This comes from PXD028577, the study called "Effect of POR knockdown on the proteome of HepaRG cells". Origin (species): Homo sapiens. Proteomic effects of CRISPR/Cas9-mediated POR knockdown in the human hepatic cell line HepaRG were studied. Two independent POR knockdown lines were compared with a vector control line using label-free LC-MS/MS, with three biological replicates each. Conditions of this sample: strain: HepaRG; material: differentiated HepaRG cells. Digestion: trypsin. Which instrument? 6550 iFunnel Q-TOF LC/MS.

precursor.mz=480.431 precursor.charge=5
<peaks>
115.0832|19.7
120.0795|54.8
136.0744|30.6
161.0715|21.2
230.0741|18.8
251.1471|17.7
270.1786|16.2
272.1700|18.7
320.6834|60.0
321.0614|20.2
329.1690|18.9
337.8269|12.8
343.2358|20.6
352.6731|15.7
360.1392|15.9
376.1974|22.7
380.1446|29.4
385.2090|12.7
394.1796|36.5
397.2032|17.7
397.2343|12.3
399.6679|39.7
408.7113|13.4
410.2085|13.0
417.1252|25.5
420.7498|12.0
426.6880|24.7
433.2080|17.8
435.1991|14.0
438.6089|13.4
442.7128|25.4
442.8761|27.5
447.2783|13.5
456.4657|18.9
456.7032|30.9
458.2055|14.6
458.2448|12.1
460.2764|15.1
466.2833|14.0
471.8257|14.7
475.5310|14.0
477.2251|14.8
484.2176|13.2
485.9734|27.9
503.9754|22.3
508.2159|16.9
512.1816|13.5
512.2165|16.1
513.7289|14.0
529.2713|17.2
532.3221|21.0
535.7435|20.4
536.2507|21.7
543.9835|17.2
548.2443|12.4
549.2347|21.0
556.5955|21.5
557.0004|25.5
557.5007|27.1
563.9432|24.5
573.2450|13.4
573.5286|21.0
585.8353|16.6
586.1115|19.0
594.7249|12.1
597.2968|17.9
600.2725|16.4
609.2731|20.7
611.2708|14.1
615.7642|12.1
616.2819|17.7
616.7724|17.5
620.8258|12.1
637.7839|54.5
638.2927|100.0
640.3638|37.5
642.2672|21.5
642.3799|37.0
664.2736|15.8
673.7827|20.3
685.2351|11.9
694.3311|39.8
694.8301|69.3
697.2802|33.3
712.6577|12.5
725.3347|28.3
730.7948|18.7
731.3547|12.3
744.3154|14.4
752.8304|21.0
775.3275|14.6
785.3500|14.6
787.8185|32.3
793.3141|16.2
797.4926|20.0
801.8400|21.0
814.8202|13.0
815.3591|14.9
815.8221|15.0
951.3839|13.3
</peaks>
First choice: not identified